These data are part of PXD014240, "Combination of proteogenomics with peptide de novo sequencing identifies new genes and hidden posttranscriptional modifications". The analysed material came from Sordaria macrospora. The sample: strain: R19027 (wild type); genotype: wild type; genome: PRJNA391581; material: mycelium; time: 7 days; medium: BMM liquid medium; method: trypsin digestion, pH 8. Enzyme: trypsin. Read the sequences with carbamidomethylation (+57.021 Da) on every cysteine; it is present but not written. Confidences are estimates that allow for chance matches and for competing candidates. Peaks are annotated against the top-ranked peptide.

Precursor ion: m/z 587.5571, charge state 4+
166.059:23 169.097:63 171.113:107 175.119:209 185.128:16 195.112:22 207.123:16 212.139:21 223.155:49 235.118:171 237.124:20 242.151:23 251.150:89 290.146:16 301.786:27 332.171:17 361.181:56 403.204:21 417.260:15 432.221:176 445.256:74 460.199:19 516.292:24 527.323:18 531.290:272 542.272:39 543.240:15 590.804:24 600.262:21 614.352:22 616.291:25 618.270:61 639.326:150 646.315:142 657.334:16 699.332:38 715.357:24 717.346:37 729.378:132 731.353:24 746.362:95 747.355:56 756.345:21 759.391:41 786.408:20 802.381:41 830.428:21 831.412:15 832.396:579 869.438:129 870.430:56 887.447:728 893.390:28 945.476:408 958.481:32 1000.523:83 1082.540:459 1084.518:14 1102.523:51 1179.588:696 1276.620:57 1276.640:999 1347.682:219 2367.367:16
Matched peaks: 175.12 [y(1) +R]; 290.15 [y(2) +D]; 361.18 [y(3) +A]; 432.22 [y(4) +A]; 531.29 [y(5) +V]; 646.32 [y(6) +D]; 832.40 [y(7) +W]; 945.48 [y(8) +L]; 1082.54 [y(9) +H]; 1179.59 [y(10) +P]; 1276.64 [y(11) +P]; 1347.68 [y(12) +A]; 759.39 [y(14)^2 +GL]; 171.11 [b(2) +IG]; 527.32 [b(5) +VKE]; 614.35 [b(6) +S]; 729.38 [b(7) +D]; 830.43 [b(8) +T]; 887.45 [b(9) +G]; 1000.52 [b(10) +L]; 869.44 [b(9)-H2O]; 870.43 [b(9)-NH3]; 169.10 [internal AP]; 185.13 [internal LA]; 195.11 [internal PP]; 207.12 [internal PH-CO]; 223.16 [internal HL-CO]; 235.12 [internal PH]; 242.15 [internal GLA]; 251.15 [internal HL]; 332.17 [internal PPH]; 445.26 [internal PPHL]; 746.36 [internal PPHLWD]
Peptide: IGVKESDTGLAPPHLWDVAADR, probability 0.99
Modifications: none | Chemical formula: C104H163N29O33 | Bonds covered: 18 of 21 | Protein: 26S proteasome regulatory subunit 7 homolog (SMACR_00604, A0A8S8ZNW1) | Position in protein: 67-88 | Taxon: Sordaria macrospora | Precursor neutral mass: 2346.199 Da